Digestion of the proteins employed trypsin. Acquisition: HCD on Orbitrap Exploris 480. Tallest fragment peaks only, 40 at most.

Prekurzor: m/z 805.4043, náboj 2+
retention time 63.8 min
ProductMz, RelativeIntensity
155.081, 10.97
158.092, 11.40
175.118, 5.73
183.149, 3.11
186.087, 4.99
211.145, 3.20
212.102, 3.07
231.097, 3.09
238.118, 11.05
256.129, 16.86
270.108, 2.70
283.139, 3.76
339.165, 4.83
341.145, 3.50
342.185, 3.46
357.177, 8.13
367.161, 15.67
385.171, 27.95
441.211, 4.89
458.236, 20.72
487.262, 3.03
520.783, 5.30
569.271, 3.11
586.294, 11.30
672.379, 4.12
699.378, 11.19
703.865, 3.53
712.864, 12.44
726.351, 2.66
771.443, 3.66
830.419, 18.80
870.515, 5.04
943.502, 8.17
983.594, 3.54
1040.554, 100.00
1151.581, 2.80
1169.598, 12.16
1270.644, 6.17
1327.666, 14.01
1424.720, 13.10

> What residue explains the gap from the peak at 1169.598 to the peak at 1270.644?
Peak-to-peak difference 101.046; matches threonine (T), residue mass 101.048.

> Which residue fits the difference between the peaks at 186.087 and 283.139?
Spacing 97.052 -> proline (P), residue mass 97.053.

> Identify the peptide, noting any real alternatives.
  NAPGTEPIMIQPGER, 99%

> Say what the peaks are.
y1 = 175.118, y4 = 458.236, y5 = 586.294, y6 = 699.378, y7 = 830.419, y8 = 943.502, y9 = 1040.554, y9(2+) = 520.783, y10 = 1169.598, y11 = 1270.644, y12 = 1327.666, y13 = 1424.720, y13(2+) = 712.864, b2 = 186.087, b3 = 283.139, b5 = 441.211, y5-NH3 = 569.271, y10-H2O = 1151.581, y13-H2O(2+) = 703.865, a2 = 158.092, PG internal = 155.081, PI-CO internal = 183.149, PI internal = 211.145, TE internal = 231.097, PGT-H2O internal = 238.118, PGT internal = 256.129, PIM internal = 342.185, PGTE internal = 385.171

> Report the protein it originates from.
dUTP diphosphatase (dut, Q1LJB4), residues 109 to 123.

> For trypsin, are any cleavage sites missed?
No missed cleavages.

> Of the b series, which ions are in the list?
b2, b3 and b5.